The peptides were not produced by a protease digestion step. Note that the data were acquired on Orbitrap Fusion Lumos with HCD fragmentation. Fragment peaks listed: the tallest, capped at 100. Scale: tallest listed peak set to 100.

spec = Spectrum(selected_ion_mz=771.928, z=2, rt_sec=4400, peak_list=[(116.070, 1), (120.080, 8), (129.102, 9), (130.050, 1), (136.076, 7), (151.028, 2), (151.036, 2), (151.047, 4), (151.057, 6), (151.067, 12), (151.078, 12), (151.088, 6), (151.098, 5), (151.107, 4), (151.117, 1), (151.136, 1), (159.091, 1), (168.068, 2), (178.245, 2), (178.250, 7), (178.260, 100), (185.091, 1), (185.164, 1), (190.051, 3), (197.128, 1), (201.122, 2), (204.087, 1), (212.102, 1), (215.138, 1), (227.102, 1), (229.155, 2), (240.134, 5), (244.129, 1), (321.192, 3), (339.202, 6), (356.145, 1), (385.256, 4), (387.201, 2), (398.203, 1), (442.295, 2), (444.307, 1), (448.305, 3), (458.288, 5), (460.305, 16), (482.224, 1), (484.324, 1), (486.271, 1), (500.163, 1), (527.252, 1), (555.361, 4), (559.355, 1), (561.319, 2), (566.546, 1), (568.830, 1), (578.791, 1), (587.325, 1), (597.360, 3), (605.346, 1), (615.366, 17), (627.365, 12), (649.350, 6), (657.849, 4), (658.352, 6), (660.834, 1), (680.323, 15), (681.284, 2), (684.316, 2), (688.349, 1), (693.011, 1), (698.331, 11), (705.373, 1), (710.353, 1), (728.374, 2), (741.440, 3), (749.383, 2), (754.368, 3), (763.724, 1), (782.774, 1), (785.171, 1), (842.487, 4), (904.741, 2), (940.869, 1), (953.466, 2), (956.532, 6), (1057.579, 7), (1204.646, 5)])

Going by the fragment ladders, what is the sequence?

The neutral mass calculated from the precursor m/z 771.928 and charge 2+ is 1541.841 Da.

The y series goes from the C-terminus, and its starting value is water plus a proton (19.018):
y1 116.070: +97.052 = P
y2 229.155: +113.085 = L/I
y3 385.256: +156.101 = R
y4 484.324: +99.068 = V
y5 555.361: +71.037 = A
y6 741.440: +186.079 = W
y7 842.487: +101.047 = T
y8 956.532: +114.045 = N
y9 1057.579: +101.047 = T
y10 1204.646: +147.067 = F
From the last y ion to the intact peptide (MH+): 338.20 = an open gap

b fragments, read from the N-terminus, starting with one proton (1.007):
b(n) 240.134: +239.127 = an open gap
b(n) 339.202: +99.068 = V
b(n) 486.271: +147.069 = F

These singly charged ions give only part of the sequence: [239.127 Da]VFTNTWAVRLP. Any L could be I.

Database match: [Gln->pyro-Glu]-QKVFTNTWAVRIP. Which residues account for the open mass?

The gap of 239.127 is [Gln->pyro-Glu]-QK, calculated 239.127.
The peptide's calculated mass is 1541.835 Da.

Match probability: 0.99
Ions assigned:
y1 116.070
immonium F 120.080
immonium W 159.091
y2 229.155
b2 240.134
b3-H2O 321.192
b3 339.202
y3 385.256
y4 484.324
b4 486.271
y5 555.361
b11++ 657.849
y6 741.440
y7 842.487
y8 956.532
y9 1057.579
y10 1204.646